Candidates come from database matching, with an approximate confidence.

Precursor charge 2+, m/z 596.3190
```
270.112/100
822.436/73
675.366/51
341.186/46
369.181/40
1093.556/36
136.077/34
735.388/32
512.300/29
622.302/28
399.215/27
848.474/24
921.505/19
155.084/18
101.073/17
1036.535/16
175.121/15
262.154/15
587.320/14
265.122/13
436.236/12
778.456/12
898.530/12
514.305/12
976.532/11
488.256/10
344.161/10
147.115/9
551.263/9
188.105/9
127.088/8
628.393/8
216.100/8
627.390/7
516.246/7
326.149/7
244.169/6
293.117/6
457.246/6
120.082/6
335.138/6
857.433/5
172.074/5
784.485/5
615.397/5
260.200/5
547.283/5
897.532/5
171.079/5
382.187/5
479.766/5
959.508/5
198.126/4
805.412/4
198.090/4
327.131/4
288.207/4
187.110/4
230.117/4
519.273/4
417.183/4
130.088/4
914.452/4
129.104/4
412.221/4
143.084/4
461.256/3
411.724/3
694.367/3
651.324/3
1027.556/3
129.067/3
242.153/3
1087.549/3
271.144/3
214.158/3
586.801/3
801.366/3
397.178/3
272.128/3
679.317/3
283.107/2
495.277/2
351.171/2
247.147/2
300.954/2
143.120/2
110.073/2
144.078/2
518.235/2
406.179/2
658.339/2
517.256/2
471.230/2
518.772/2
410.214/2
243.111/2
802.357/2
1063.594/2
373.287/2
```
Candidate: NTQLLADFNR
Reliability: near certain, 99%
Lower-ranked matches: none
Chemical formula: C51H82N16O17
Matched intensity: 21%
Bond coverage: 7 of 9
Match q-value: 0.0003
Protein: / Glutamine transport system permease protein GlnP (TC 3.A.1.3.2) (C122C_0941, A0A9Q3SYM0)
Species: Leuconostoc gasicomitatum
Precursor neutral mass: 1190.623 Da
Peak annotations: 101.073 [Q immonium] | 120.082 [F immonium] | 175.121 [y(1)] | 188.105 [a(2)] | 198.090 [b(2)-H2O] | 216.100 [b(2)] | 326.149 [b(3)-H2O] | 327.131 [b(3)-NH3] | 344.161 [b(3)] | 436.236 [y(3)] | 457.246 [b(4)] | 479.766 [y(8)-H2O(2+)] | 551.263 [y(4)] | 622.302 [y(5)] | 735.388 [y(6)] | 848.474 [y(7)] | 959.508 [y(8)-NH3] | 976.532 [y(8)]

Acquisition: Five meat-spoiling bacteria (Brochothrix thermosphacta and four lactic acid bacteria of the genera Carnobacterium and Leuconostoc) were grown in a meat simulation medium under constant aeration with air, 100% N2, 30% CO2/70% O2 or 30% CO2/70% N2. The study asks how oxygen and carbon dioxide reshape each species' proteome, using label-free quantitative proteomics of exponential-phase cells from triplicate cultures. Experimental condition: material: bacterial cells; medium: meat simulation medium; time: exponential growth phase. The digest was prepared with trypsin. Fragment spectra were generated by HCD and measured on Q Exactive HF-X.